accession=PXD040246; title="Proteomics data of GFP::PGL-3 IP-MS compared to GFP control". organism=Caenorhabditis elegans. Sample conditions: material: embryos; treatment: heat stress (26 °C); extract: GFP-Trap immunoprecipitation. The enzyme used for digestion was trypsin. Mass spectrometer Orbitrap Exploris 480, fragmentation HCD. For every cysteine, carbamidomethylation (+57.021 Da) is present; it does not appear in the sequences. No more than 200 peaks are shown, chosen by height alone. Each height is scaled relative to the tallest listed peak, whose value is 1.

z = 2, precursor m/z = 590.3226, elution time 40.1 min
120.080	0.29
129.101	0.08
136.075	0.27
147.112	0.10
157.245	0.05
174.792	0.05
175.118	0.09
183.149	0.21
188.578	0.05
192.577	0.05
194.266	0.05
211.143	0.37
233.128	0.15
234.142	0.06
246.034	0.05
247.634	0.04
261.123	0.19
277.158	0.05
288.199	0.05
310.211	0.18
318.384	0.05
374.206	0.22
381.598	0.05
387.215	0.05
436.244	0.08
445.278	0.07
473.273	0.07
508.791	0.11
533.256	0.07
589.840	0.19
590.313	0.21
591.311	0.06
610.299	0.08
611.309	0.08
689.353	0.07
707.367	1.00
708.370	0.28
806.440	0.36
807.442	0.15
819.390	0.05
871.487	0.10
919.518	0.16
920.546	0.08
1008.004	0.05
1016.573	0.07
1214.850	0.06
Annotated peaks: imm F (120.08), y1-H2O (129.10), imm Y (136.08), y1 (147.11), internal-PI-CO (183.15), internal-PI (211.14), a2 (233.13), y2 (234.14), b2 (261.12), internal-PIV (310.21), b3 (374.21), a4 (445.28), b4 (473.27), y10²⁺ (508.79), y7-H2O (689.35), y7 (707.37), y7 13C (708.37), y8 (806.44), y8 13C (807.44), y9 (919.52), y10 (1016.57)
Possible sequences:
  YPIVPAASFSK - secure, 99%
Monoisotopic mass: 1178.6336 Da; Error: -2.5 ppm; Share of listed intensity explained: 72%; Cleavages seen: 6 of 10; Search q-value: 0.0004; Taxon: Caenorhabditis elegans; Precursor neutral mass: 1178.631 Da; Residues whose order the peaks leave open: P5-F9